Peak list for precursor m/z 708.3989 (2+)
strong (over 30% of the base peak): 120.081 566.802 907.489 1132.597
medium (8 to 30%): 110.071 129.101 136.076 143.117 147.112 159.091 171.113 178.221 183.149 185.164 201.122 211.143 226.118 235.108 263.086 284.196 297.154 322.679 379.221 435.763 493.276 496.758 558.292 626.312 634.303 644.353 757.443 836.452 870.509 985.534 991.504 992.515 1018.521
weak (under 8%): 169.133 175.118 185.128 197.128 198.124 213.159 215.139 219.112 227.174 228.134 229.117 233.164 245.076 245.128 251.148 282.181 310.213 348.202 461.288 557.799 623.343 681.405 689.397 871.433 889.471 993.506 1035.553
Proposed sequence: GIIPQAPLHLLDE
Estimated probability: 99%
PTMs: none; Elemental formula: C65H106N16O19; Calculated mass: 1414.7820 Da; Precursor mass error: +0.9 ppm; Intensity explained: 61%; Precursor neutral mass: 1414.783 Da; Order not fixed by the main ion series: G1-I2, P7-L8, H9-L11, D12-E13
Peak labels:
110.071: Imm-H
143.117: a2
171.113: b2
183.149: int IP-CO
198.124: int PQ-CO
201.122: int LD-CO
211.143: int IP
226.118: int PQ
227.174: int II
229.117: int LD
245.076: y2-H2O
251.148: int LH
263.086: y2
282.181: int APL
284.196: b3
297.154: int PQA
348.202: int PLH
461.288: int PLHL
557.799: y10-H2O^2+
558.292: y10-NH3^2+
566.802: y10^2+
623.343: y11^2+
626.312: y5
644.353: int PQAPLH
689.397: int PLHLLD
836.452: y7
889.471: y8-H2O
907.489: y8
1018.521: y9-NH3
1035.553: y9
1132.597: y10

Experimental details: Sample conditions: run type: standard; material: synthetic tryptic peptide pool. MS/MS on Orbitrap Fusion ETD, fragmentation by HCD. These are synthetic peptides, not a digest.